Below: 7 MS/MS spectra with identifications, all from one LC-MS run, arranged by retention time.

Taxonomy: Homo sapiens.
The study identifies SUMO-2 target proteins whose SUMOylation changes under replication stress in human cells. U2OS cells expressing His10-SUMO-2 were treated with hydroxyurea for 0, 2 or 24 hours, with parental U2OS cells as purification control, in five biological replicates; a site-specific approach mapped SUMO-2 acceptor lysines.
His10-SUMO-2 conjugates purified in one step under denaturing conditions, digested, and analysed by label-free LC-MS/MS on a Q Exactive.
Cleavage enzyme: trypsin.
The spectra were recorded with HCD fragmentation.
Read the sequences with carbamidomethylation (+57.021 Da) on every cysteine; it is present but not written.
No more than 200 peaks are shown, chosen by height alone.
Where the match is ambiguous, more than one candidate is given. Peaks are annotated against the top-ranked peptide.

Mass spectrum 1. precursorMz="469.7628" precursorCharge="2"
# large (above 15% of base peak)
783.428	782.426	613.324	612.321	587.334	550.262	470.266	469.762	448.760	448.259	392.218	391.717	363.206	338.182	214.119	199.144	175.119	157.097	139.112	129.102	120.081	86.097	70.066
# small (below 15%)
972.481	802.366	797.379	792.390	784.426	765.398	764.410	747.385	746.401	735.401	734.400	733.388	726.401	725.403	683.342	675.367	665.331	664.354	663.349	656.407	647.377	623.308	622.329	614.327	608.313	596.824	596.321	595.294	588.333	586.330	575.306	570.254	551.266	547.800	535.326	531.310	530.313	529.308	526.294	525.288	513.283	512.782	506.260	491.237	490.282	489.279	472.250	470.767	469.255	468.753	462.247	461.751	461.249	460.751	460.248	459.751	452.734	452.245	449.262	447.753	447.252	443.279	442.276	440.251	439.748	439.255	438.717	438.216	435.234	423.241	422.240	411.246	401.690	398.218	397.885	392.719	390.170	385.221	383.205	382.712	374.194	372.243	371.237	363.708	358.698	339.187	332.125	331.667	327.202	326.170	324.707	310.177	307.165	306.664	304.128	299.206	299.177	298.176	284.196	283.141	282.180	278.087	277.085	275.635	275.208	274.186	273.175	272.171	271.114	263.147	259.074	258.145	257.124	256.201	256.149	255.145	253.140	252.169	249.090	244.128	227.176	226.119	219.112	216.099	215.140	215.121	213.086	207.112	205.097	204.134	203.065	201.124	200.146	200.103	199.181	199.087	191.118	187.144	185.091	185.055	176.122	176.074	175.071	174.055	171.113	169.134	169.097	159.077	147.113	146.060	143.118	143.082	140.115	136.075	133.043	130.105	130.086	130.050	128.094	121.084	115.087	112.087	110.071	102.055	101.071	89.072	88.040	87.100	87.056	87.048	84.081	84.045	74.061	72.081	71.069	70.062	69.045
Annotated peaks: 175.119 is y1, 274.186 is y2, 411.246 is y3, 525.288 is y4, 263.147 is y4 2+, 612.321 is y5, 306.664 is y5 2+, 725.403 is y6, 363.206 is y6 2+, 782.426 is y7, 391.717 is y7 2+, 157.097 is b1, 214.119 is b2, 327.202 is b3, 665.331 is b6, 764.410 is b7, 595.294 is y5-NH3, 765.398 is y7-NH3, 383.205 is y7-NH3 2+, 374.194 is b7-NH3 2+, 129.102 is a1, 299.206 is a3, 461.249 is precursor-NH3 2+, 469.762 is precursor 2+, 143.118 is GL-CO internal, 171.113 is GL internal, 201.124 is LS internal, 258.145 is GLS internal, 72.081 is imm V, 86.097 is imm L/I, 87.056 is imm N, 110.071 is imm H, 112.087 is imm R-NH3, 87.100 is imm L/I isotope, 130.105 is a1 isotope, 176.122 is y1 isotope, 215.121 is b2 isotope, 307.165 is y5 2+ isotope, 363.708 is y6 2+ isotope, 392.218 is y7 2+ isotope, 392.719 is y7 2+ 2nd isotope, 461.751 is precursor-NH3 2+ isotope, 470.266 is precursor 2+ isotope, 470.767 is precursor 2+ 2nd isotope, 526.294 is y4 isotope, 613.324 is y5 isotope, 614.327 is y5 2nd isotope, 726.401 is y6 isotope, 783.428 is y7 isotope, 784.426 is y7 2nd isotope
Best hit: [Carbamyl]-IGLSNHVR
Conf.: 0.99
Other contenders: none in contention

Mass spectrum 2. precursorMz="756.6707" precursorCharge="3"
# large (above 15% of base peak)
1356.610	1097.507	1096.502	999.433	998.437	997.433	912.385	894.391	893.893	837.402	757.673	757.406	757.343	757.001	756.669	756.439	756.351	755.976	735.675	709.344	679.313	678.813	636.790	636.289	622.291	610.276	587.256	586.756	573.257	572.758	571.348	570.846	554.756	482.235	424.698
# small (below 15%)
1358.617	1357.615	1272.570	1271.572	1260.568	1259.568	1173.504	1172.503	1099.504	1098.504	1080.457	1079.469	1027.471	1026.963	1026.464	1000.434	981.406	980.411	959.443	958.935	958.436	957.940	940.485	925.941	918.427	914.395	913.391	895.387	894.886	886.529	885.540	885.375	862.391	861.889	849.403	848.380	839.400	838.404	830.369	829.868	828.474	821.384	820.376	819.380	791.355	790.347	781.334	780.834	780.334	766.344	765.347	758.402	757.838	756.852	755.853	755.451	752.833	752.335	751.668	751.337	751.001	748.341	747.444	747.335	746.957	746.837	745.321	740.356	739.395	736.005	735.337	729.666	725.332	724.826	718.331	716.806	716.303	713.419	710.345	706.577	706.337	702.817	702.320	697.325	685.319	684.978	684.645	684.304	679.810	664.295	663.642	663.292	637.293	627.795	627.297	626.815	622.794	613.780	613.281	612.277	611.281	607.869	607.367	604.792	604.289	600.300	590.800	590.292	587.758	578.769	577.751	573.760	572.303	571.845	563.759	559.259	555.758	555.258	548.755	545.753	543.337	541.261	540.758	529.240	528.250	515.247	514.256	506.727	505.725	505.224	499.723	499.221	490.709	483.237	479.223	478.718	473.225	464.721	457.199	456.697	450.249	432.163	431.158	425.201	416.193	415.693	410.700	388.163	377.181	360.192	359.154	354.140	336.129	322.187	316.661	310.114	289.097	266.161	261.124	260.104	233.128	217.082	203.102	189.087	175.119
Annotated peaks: 175.119 is y1, 322.187 is y2, 450.249 is y3, 610.276 is y4, 709.344 is y5, 837.402 is y6, 997.433 is y7, 499.221 is y7 2+, 1096.502 is y8, 548.755 is y8 2+, 1259.568 is y9, 1356.610 is y10, 678.813 is y10 2+, 893.893 is y14 2+, 957.940 is y15 2+, 1026.464 is y16 2+, 684.645 is y16 3+, 718.331 is y17 3+, 217.082 is b2, 354.140 is b3, 482.235 is b4, 765.347 is b7, 912.385 is b8, 456.697 is b8 2+, 505.224 is b9 2+, 1172.503 is b10, 586.756 is b10 2+, 1271.572 is b11, 636.289 is b11 2+, 716.303 is b12 2+, 780.334 is b13 2+, 829.868 is b14 2+, 820.376 is y6-NH3, 980.411 is y7-NH3, 490.709 is y7-NH3 2+, 1079.469 is y8-NH3, 861.889 is y14-CH4SO 2+, 885.375 is y14-NH3 2+, 925.941 is y15-CH4SO 2+, 336.129 is b3-H2O, 577.751 is b10-H2O 2+, 189.087 is a2, 735.337 is precursor-CH4SO 3+, 751.001 is precursor-NH3 3+, 756.669 is precursor 3+, 233.128 is PY-CO internal, 260.104 is VC internal, 261.124 is PY internal, 266.161 is HK internal, 289.097 is CQ internal, 360.192 is PYV internal, 388.163 is VCQ internal, 431.158 is PGEM[Oxidation] internal, 432.163 is PGEM[Oxidation] internal isotope, 457.199 is b8 2+ isotope, 483.237 is b4 isotope, 499.723 is y7 2+ isotope, 505.725 is b9 2+ isotope, 587.256 is b10 2+ isotope, 587.758 is b10 2+ 2nd isotope, 611.281 is y4 isotope, 636.790 is b11 2+ isotope, 637.293 is b11 2+ 2nd isotope, 679.313 is y10 2+ isotope, 679.810 is y10 2+ 2nd isotope, 684.978 is y16 3+ isotope, 710.345 is y5 isotope, 716.806 is b12 2+ isotope, 735.675 is precursor-CH4SO 3+ isotope, 736.005 is precursor-CH4SO 3+ 2nd isotope, 751.337 is precursor-NH3 3+ isotope, 751.668 is precursor-NH3 3+ 2nd isotope, 757.001 is precursor 3+ isotope, 766.344 is b7 isotope, 780.834 is b13 2+ isotope, 781.334 is b13 2+ 2nd isotope, 821.384 is y6-NH3 isotope, 830.369 is b14 2+ isotope, 838.404 is y6 isotope, 839.400 is y6 2nd isotope, 862.391 is y14-CH4SO 2+ isotope, 894.391 is y14 2+ isotope, 894.886 is y14 2+ 2nd isotope, 895.387 is y14 2+ 3rd isotope, 913.391 is b8 isotope, 914.395 is b8 2nd isotope, 958.436 is y15 2+ isotope, 958.935 is y15 2+ 2nd isotope, 959.443 is y15 2+ 3rd isotope, 981.406 is y7-NH3 isotope, 998.437 is y7 isotope, 999.433 is y7 2nd isotope, 1000.434 is y7 3rd isotope, 1026.963 is y16 2+ isotope, 1097.507 is y8 isotope, 1098.504 is y8 2nd isotope, 1099.504 is y8 3rd isotope, 1173.504 is b10 isotope, 1260.568 is y9 isotope, 1272.570 is b11 isotope, 1357.615 is y10 isotope, 1358.617 is y10 2nd isotope
Best hit: DTHKPGEM[Oxidation]PYVCQVCQFR
Conf.: 0.99
Other contenders: none in contention

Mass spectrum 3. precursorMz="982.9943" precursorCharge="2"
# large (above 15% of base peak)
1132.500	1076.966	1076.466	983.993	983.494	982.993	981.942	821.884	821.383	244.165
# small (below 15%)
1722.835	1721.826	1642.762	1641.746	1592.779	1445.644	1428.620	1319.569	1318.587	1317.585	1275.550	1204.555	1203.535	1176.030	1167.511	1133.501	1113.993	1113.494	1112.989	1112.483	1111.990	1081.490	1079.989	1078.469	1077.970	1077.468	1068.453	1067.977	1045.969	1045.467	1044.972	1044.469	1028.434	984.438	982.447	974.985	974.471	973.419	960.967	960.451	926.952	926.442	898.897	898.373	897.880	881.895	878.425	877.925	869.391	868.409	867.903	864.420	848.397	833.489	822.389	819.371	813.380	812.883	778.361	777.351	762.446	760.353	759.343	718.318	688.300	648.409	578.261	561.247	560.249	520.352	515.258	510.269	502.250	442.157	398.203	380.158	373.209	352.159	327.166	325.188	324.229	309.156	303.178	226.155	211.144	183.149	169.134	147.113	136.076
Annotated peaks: 147.113 is y1, 244.165 is y2, 373.209 is y3, 502.250 is y4, 718.318 is y6, 819.371 is y7, 1132.500 is y10, 1203.535 is y11, 1317.585 is y12, 1445.644 is y13, 1641.746 is y15, 821.383 is y15 2+, 877.925 is y16 2+, 926.442 is y17 2+, 211.144 is b2, 324.229 is b3, 520.352 is b5, 648.409 is b6, 762.446 is b7, 833.489 is b8, 1592.779 is b15, 1721.826 is b16, 226.155 is y2-H2O, 1428.620 is y13-NH3, 183.149 is a2, 974.471 is precursor-NH3 2+, 982.993 is precursor 2+, 325.188 is PVQ internal, 510.269 is PVQNA internal, 821.884 is y15 2+ isotope, 822.389 is y15 2+ 2nd isotope, 878.425 is y16 2+ isotope, 983.494 is precursor 2+ isotope, 983.993 is precursor 2+ 2nd isotope, 1133.501 is y10 isotope, 1318.587 is y12 isotope, 1642.762 is y15 isotope, 1722.835 is b16 isotope
Best hit: LPLPVQNAPSETSEEEPK
Conf.: 0.99
Other contenders: none in contention

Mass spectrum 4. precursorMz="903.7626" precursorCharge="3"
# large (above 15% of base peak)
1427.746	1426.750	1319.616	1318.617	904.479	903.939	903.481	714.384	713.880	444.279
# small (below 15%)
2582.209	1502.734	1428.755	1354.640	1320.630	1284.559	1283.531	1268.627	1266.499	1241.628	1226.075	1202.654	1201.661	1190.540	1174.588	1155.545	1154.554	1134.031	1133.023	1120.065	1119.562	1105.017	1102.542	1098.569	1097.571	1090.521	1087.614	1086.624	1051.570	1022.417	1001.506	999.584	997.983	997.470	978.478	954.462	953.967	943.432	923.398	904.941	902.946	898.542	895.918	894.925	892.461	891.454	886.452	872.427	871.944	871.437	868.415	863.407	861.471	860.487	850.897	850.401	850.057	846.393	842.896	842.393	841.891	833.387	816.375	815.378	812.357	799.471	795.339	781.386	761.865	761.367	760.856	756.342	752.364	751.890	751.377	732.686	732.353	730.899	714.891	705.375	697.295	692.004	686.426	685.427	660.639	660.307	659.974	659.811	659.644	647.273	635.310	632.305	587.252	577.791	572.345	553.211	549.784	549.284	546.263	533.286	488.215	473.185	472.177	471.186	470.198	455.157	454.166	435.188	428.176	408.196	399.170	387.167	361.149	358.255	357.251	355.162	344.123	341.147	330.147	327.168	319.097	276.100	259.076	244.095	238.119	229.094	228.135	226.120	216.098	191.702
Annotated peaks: 357.251 is y3, 444.279 is y4, 572.345 is y5, 685.427 is y6, 799.471 is y7, 898.542 is y8, 999.584 is y9, 1086.624 is y10, 1201.661 is y11, 1426.750 is y13, 713.880 is y13 2+, 1119.562 is y21 2+, 229.094 is b2, 344.123 is b3, 472.177 is b4, 697.295 is b6, 1283.531 is b12, 705.375 is y13-NH3 2+, 1174.588 is y22-H2O 2+, 454.166 is b4-H2O, 455.157 is b4-NH3, 1022.417 is b10-H2O, 1266.499 is b12-NH3, 341.147 is DQP internal, 355.162 is EPQ internal, 358.255 is y3 isotope, 473.185 is b4 isotope, 686.426 is y6 isotope, 714.384 is y13 2+ isotope, 714.891 is y13 2+ 2nd isotope, 1120.065 is y21 2+ isotope, 1202.654 is y11 isotope, 1427.746 is y13 isotope, 1428.755 is y13 2nd isotope
Best hit: NNDQPQSANANEPQDSTVNLQSPLK
Conf.: 0.99
Other contenders: none in contention

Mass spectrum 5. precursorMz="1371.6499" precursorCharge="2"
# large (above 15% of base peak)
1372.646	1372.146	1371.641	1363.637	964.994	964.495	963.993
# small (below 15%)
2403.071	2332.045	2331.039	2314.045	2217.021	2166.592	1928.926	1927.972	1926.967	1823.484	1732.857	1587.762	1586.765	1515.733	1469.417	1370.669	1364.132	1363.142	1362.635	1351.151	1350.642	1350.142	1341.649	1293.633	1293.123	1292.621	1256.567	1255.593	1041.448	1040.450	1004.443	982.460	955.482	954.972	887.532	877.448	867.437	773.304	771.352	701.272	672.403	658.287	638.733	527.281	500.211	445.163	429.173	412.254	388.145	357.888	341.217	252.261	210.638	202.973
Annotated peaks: 341.217 is y3, 412.254 is y4, 527.281 is y5, 771.352 is y7, 1040.450 is y10, 1255.593 is y12, 1732.857 is y17, 1926.967 is y19, 963.993 is y19 2+, 1292.621 is y27 2+, 388.145 is b4, 445.163 is b5, 701.272 is b8, 2331.039 is b24, 954.972 is y19-H2O 2+, 1362.635 is precursor-H2O 2+, 1363.142 is precursor-NH3 2+, 1371.641 is precursor 2+, 964.495 is y19 2+ isotope, 964.994 is y19 2+ 2nd isotope, 1041.448 is y10 isotope, 1293.123 is y27 2+ isotope, 1293.633 is y27 2+ 2nd isotope, 1363.637 is precursor-NH3 2+ isotope, 1364.132 is precursor-NH3 2+ 2nd isotope, 1372.146 is precursor 2+ isotope, 1372.646 is precursor 2+ 2nd isotope, 1927.972 is y19 isotope, 2332.045 is b24 isotope
Best hit: [Carbamyl]-DSAAGGQADPPGPPLLSKPGDEDDAPPK
Conf.: 0.90
Other contenders: none in contention

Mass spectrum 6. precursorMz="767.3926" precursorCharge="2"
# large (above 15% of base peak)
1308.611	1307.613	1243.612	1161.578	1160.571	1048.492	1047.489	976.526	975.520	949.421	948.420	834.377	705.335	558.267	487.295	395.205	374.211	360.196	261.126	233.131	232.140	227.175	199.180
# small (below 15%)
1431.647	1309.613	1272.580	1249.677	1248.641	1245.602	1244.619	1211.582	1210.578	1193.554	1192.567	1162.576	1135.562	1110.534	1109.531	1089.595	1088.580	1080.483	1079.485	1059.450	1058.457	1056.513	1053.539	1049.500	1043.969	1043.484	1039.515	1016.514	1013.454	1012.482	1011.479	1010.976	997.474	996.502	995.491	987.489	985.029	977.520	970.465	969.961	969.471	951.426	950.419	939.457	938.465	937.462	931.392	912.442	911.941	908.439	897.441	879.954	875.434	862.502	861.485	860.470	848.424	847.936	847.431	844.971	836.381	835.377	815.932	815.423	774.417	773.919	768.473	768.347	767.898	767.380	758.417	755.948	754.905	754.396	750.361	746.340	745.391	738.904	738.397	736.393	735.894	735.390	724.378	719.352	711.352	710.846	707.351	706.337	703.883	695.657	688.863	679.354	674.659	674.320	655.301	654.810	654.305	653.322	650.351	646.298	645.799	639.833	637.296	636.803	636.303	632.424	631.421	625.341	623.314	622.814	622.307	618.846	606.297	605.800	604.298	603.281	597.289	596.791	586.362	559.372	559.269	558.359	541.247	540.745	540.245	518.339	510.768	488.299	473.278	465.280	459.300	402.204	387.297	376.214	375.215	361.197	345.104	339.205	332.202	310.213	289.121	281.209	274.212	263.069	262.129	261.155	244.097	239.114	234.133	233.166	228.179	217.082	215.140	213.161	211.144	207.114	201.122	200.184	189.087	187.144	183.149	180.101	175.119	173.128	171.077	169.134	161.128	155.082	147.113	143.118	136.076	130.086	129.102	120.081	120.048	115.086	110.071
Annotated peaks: 175.119 is y1, 232.140 is y2, 395.205 is y3, 558.267 is y4, 705.335 is y5, 834.377 is y6, 948.420 is y7, 1047.489 is y8, 1160.571 is y9, 1307.613 is y10, 654.305 is y10 2+, 710.846 is y11 2+, 227.175 is b2, 374.211 is b3, 487.295 is b4, 586.362 is b5, 931.392 is y7-NH3, 1243.612 is y10-CH4SO, 622.307 is y10-CH4SO 2+, 645.799 is y10-NH3 2+, 310.213 is b3-CH4SO, 199.180 is a2, 459.300 is a4, 735.390 is precursor-CH4SO 2+, 213.161 is LV internal, 233.131 is IM[Oxidation]-CO internal, 261.126 is IM[Oxidation] internal, 360.196 is M[Oxidation]LV internal, 473.278 is IM[Oxidation]LV internal, 120.081 is imm F, 136.076 is imm Y, 200.184 is a2 isotope, 228.179 is b2 isotope, 234.133 is IM[Oxidation]-CO internal isotope, 262.129 is IM[Oxidation] internal isotope, 361.197 is M[Oxidation]LV internal isotope, 375.215 is b3 isotope, 488.299 is b4 isotope, 559.269 is y4 isotope, 622.814 is y10-CH4SO 2+ isotope, 623.314 is y10-CH4SO 2+ 2nd isotope, 646.298 is y10-NH3 2+ isotope, 654.810 is y10 2+ isotope, 706.337 is y5 isotope, 711.352 is y11 2+ isotope, 735.894 is precursor-CH4SO 2+ isotope, 736.393 is precursor-CH4SO 2+ 2nd isotope, 835.377 is y6 isotope, 836.381 is y6 2nd isotope, 949.421 is y7 isotope, 950.419 is y7 2nd isotope, 951.426 is y7 3rd isotope, 1048.492 is y8 isotope, 1049.500 is y8 2nd isotope, 1161.578 is y9 isotope, 1162.576 is y9 2nd isotope, 1244.619 is y10-CH4SO isotope, 1308.611 is y10 isotope, 1309.613 is y10 2nd isotope
Best hit: LIM[Oxidation]LVNEFYYGR
Conf.: 0.99
Other contenders: none in contention

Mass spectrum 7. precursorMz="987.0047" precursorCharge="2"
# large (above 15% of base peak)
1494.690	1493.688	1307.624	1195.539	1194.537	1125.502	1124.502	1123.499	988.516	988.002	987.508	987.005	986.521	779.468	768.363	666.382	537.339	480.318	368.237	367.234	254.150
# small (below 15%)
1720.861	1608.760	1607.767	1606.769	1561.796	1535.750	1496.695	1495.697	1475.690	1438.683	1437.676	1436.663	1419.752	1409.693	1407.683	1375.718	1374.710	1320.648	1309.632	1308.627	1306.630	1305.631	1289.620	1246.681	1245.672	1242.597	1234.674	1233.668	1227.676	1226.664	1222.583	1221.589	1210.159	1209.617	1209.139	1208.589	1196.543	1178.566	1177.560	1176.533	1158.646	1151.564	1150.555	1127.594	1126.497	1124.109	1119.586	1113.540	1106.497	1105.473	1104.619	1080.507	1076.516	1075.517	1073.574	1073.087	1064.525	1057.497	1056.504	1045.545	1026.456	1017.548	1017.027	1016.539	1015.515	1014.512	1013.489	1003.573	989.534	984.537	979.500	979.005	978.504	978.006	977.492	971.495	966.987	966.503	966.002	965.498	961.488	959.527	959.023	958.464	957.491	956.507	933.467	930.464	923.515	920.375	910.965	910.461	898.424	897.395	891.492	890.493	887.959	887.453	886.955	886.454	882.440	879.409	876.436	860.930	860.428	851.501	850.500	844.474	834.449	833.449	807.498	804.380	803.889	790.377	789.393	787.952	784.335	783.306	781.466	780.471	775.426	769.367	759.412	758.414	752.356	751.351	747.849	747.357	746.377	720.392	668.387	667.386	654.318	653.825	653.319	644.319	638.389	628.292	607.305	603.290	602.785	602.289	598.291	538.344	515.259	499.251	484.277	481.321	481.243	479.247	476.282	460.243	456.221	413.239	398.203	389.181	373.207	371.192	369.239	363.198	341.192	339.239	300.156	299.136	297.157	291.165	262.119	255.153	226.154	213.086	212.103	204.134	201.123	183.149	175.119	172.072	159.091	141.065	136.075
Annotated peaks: 204.134 is y2, 341.192 is y3, 456.221 is y4, 768.363 is y7, 1026.456 is y9, 1123.499 is y10, 1194.537 is y11, 1307.624 is y12, 1436.663 is y13, 1493.688 is y14, 1606.769 is y15, 803.889 is y15 2+, 860.428 is y16 2+, 141.065 is b1, 254.150 is b2, 367.234 is b3, 480.318 is b4, 537.339 is b5, 666.382 is b6, 779.468 is b7, 850.500 is b8, 1176.533 is y11-H2O, 1289.620 is y12-H2O, 876.436 is b16-H2O 2+, 226.154 is a2, 339.239 is a3, 638.389 is a6, 987.005 is precursor 2+, 300.156 is IGE internal, 371.192 is GELA internal, 413.239 is LIGE internal, 255.153 is b2 isotope, 368.237 is b3 isotope, 369.239 is b3 2nd isotope, 481.321 is b4 isotope, 538.344 is b5 isotope, 667.386 is b6 isotope, 668.387 is b6 2nd isotope, 769.367 is y7 isotope, 780.471 is b7 isotope, 851.501 is b8 isotope, 860.930 is y16 2+ isotope, 987.508 is precursor 2+ isotope, 988.002 is precursor 2+ 2nd isotope, 1124.502 is y10 isotope, 1125.502 is y10 2nd isotope, 1126.497 is y10 3rd isotope, 1195.539 is y11 isotope, 1196.543 is y11 2nd isotope, 1308.627 is y12 isotope, 1309.632 is y12 2nd isotope, 1437.676 is y13 isotope, 1438.683 is y13 2nd isotope, 1494.690 is y14 isotope, 1495.697 is y14 2nd isotope, 1496.695 is y14 3rd isotope, 1607.767 is y15 isotope, 1608.760 is y15 2nd isotope
Best hit: [Carbamyl]-PLLIGELAPEEPSQDHGK
Conf.: 0.99
Other contenders: none in contention